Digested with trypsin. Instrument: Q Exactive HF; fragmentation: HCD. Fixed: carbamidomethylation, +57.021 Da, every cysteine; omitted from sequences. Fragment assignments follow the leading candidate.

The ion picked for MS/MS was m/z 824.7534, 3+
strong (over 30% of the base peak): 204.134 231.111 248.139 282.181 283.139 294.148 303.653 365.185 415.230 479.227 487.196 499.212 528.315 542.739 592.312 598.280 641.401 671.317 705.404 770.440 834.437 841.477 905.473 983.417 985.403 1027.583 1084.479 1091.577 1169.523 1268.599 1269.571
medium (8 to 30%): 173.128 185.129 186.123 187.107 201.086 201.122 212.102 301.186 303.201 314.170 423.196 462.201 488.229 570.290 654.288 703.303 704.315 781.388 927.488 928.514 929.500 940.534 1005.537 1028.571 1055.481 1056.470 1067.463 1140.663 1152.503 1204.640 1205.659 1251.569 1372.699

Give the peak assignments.
294.148 → y(2) +M[Oxidation]K
365.185 → y(3) +A
479.227 → y(4) +N
592.312 → y(5) +I
834.437 → y(7) +EL
905.473 → y(8) +A
1091.577 → y(10) +SV
185.129 → b(2) +LA
282.181 → b(3) +P
671.317 → b(7)
1055.481 → b(11)
1169.523 → b(12) +N
1268.599 → b(13) +V
301.186 → y(3)-CH4SO
415.230 → y(4)-CH4SO
462.201 → y(4)-NH3
528.315 → y(5)-CH4SO
641.401 → y(6)-CH4SO
770.440 → y(7)-CH4SO
841.477 → y(8)-CH4SO
1027.583 → y(10)-CH4SO
1140.663 → y(11)-CH4SO
654.288 → b(7)-NH3
1152.503 → b(12)-NH3
1251.569 → b(13)-NH3
283.139 → int PAN
314.170 → int AEL
487.196 → int PANGM[Oxidation]
499.212 → int PTGEN
598.280 → int PTGENV

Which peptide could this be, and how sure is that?
LAPANGM[Oxidation]PTGENVISVAELINAM[Oxidation]K
P(correct): 0.99